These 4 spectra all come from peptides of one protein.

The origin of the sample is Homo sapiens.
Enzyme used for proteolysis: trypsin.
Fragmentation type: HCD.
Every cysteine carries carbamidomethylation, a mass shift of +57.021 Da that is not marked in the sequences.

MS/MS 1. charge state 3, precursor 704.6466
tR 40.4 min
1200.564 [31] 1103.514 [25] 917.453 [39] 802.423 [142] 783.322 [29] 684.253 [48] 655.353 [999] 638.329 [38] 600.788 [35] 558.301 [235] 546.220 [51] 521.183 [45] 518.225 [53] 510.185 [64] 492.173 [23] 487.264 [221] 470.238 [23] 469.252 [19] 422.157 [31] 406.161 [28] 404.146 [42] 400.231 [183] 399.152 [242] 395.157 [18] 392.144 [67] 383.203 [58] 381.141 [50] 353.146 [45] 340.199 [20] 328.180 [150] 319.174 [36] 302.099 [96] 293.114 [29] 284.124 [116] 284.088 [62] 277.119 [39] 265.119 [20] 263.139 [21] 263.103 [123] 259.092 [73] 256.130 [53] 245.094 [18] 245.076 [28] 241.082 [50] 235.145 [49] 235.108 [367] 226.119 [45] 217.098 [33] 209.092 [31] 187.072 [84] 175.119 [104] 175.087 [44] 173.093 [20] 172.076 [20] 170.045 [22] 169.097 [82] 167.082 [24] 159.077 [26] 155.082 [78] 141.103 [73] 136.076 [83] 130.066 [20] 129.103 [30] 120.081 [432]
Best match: DFQ(+0.98)EYVEPGEDFPASPQR, 0.99
Peaks accounted for: imm. F 120.081; imm. Y 136.076; PA-CO internal 141.103; PG internal 155.082; AS internal 159.077; PA internal 169.097; y1 175.119; GE internal 187.072; PQ internal 226.119; a2 235.108; YV-CO internal 235.145; Q(+0.98)E-H2O internal 241.082; ED internal 245.076; b2-H2O 245.094; PAS internal 256.130; Q(+0.98)E internal 259.092; b2 263.103; YV internal 263.139; EY-CO internal 265.119; FQ(+0.98) internal 277.119; GED-H2O internal 284.088; EPG internal 284.124; EY internal 293.114; GED internal 302.099; y6-H2O^2 319.174; y6^2 328.180; y3-NH3 383.203; b3 392.144; PGED internal 399.152; y3 400.231; Q(+0.98)EY-H2O internal 404.146; FQ(+0.98)E internal 406.161; Q(+0.98)EY internal 422.157; y4-H2O 469.252; y4-NH3 470.238; y4 487.264; PGEDF internal 546.220; y5 558.301; y11^2 600.788; y6-NH3 638.329; y6 655.353; b5 684.253; b6 783.322; y7 802.423; y8 917.453; y10 1103.514; y11 1200.564

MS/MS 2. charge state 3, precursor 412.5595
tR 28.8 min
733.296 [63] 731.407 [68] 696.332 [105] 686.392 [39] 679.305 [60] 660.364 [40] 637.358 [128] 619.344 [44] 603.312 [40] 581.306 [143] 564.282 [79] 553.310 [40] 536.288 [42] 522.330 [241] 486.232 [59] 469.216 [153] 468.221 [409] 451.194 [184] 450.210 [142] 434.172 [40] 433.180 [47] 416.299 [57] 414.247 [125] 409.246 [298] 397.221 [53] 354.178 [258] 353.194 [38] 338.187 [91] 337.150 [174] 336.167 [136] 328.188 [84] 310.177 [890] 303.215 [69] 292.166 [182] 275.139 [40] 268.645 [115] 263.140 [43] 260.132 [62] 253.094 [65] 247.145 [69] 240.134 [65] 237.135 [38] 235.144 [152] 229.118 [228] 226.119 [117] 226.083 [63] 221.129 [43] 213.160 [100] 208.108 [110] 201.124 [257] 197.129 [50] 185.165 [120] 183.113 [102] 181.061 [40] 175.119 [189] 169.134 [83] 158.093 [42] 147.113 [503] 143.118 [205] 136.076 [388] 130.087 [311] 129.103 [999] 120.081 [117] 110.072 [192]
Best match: ENKNIDLVYK, 0.99
Peaks accounted for: y1-H2O 129.103; y1-NH3 130.087; imm. Y 136.076; y1 147.113; LV-CO internal 185.165; ID-CO internal 201.124; LV internal 213.160; b2-H2O 226.083; ID internal 229.118; VY-CO internal 235.144; VY internal 263.140; y2-H2O 292.166; y2 310.177; DLV internal 328.188; b3-H2O 354.178; y3 409.246; b4-H2O 468.221; b4 486.232; y4 522.330; b5-H2O 581.306; y5-H2O 619.344; y5 637.358; b6-H2O 696.332

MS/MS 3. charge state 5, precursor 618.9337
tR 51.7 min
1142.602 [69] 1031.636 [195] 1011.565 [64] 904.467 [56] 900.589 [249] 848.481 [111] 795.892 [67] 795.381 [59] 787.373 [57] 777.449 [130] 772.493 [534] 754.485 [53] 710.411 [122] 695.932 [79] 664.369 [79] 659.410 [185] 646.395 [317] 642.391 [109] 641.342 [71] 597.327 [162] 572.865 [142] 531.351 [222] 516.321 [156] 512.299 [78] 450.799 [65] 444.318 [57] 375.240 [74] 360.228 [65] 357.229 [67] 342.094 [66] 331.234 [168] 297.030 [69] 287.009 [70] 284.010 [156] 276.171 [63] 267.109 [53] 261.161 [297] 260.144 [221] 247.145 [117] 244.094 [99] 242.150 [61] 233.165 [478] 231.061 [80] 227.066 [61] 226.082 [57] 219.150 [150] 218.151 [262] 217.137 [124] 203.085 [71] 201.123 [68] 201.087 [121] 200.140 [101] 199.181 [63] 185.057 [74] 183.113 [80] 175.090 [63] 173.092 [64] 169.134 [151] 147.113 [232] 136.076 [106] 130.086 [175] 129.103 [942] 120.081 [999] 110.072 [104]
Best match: KFVHEKEIMAEDDQVFLMKLQSLLAK, 0.99
Peaks accounted for: imm. H 110.072; imm. F 120.081; y1-H2O 129.103; y1-NH3 130.086; y1 147.113; AE-CO internal 173.092; MA-CO internal 175.090; y2-H2O 200.140; AE internal 201.087; y2-NH3 201.123; MA internal 203.085; y2 218.151; FV-CO internal 219.150; DD internal 231.061; FL-CO internal 233.165; LQ internal 242.150; DQ internal 244.094; FV internal 247.145; MK internal 260.144; FL internal 261.161; HE internal 267.109; b2 276.171; y3 331.234; b3-H2O 357.229; VFL internal 360.228; b3 375.240; y4 444.318; y8^2 450.799; b4 512.299; y9^2 516.321; y5 531.351; y10^2 572.865; b5 641.342; y11^2 646.395; y6 659.410; y12^2 695.932; y7-H2O 754.485; y7 772.493; y8 900.589; b8 1011.565; y9 1031.636; b9 1142.602

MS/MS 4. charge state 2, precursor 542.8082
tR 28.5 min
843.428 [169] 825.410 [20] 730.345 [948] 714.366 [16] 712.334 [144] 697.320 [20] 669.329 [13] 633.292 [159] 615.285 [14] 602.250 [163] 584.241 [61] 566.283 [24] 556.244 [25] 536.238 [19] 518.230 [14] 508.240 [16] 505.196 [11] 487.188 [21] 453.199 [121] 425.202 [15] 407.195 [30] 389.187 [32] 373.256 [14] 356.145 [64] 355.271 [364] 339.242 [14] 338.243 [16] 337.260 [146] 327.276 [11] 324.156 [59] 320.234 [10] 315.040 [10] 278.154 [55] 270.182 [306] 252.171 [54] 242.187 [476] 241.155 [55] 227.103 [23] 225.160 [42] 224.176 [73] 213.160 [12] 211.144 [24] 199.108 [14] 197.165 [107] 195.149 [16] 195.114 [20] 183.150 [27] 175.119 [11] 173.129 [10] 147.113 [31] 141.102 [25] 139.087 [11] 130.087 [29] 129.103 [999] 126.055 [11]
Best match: LKIPPEEMK, 0.99
Peaks accounted for: y1-H2O 129.103; y1-NH3 130.087; y1 147.113; IP-CO internal 183.150; PP internal 195.114; PE-CO internal 199.108; IP internal 211.144; b2-H2O 224.176; b2-NH3 225.160; PE internal 227.103; b2 242.187; y2 278.154; PPE internal 324.156; a3 327.276; b3-H2O 337.260; b3-NH3 338.243; KIP internal 339.242; b3 355.271; PEE internal 356.145; y3-H2O 389.187; y3 407.195; PPEE internal 453.199; PEEM internal 487.188; y4-H2O 518.230; y4 536.238; PPEEM internal 584.241; y5-H2O 615.285; y5 633.292; y6-H2O 712.334; y6 730.345; y7 843.428

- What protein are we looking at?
  Cytoplasmic dynein 1 light intermediate chain 1 (DYNC1LI1, Q9Y6G9).

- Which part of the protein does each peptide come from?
  LKIPPEEMK (176-184), DFQEYVEPGEDFPASPQR (193-210), ENKNIDLVYK (289-298), KFVHEKEIMAEDDQVFLMKLQSLLAK (360-385).

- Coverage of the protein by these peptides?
  The peptides cover 63 of the 523 residues, i.e. 12%.